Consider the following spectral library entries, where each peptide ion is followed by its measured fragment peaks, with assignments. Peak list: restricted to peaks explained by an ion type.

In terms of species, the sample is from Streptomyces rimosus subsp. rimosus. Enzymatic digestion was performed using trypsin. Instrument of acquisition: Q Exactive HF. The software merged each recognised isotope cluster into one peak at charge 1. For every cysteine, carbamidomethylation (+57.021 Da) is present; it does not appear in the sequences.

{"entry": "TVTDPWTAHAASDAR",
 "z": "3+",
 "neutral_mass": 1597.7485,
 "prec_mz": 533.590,
 "peakList": [[173.129, 100, "a2"], [175.119, 94, "y1"], [246.157, 46, "y2"], [1182.564, 37, "y11"], [201.124, 31, "b2"], [899.434, 27, "y9"], [505.239, 26, "b9++"], [727.348, 23, "y7"], [158.093, 20, "y1-NH3"], [798.380, 19, "y8"], [590.286, 12, "y6"], [112.086, 9, "immonium R-NH3"]]}
Confidence in the match: 99%

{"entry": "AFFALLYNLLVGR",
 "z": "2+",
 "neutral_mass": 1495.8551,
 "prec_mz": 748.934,
 "peakList": [[120.081, 100, "immonium F"], [834.486, 84, "y7"], [947.572, 64, "y8"], [219.114, 50, "b2"], [1060.659, 44, "y9"], [366.182, 42, "b3"], [136.076, 41, "immonium Y"], [191.119, 37, "a2"], [1131.687, 36, "y10"], [175.119, 34, "y1"], [671.424, 30, "y6"], [232.141, 22, "y2"], [185.166, 22, "int(LV-CO)"], [437.219, 19, "b4"], [185.129, 19, "int(AL)"], [199.181, 18, "int(LL-CO)"], [227.176, 14, "int(LL)"], [213.161, 13, "int(LV)"], [332.197, 13, "int(FAL)"], [331.208, 12, "y3"], [444.295, 11, "y4"], [1278.757, 10, "y11"], [157.134, 9, "int(AL-CO)"], [391.197, 9, "int(LYN)"], [341.221, 8, "int(NLL)"], [295.146, 8, "int(FF)"]]}
Confidence in the match: 99%

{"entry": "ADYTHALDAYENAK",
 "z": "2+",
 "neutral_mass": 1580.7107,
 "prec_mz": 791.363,
 "peakList": [[1581.720, 100, "p"], [1131.546, 92, "y10"], [136.076, 92, "immonium Y"], [994.486, 78, "y9"], [300.156, 58, "int(ALD)"], [110.072, 57, "immonium H"], [923.449, 57, "y8"], [659.280, 50, "b6"], [958.429, 42, "b9"], [332.194, 40, "y3"], [147.113, 38, "y1"], [695.338, 37, "y6"], [218.151, 33, "y2"], [810.364, 31, "y7"], [129.103, 30, "y1-H2O"], [887.393, 30, "b8"], [560.248, 29, "a5"], [588.243, 29, "b5"], [1232.593, 28, "y11"], [772.362, 27, "b7"], [461.236, 22, "y4"], [1121.492, 21, "b10"], [130.087, 21, "y1-NH3"], [1250.538, 18, "b11"], [624.301, 17, "y5"], [209.104, 17, "int(HA)"], [315.166, 16, "y3-NH3"], [350.136, 16, "b3"], [239.115, 14, "int(TH)"], [570.230, 14, "b5-H2O"], [631.284, 14, "a6"], [1395.657, 13, "y12"], [187.072, 13, "b2"], [451.183, 10, "b4"], [1364.576, 10, "b12"], [1093.496, 9, "a10"], [310.152, 8, "int(THA)"], [265.120, 8, "int(YT)"]]}
Confidence in the match: 99%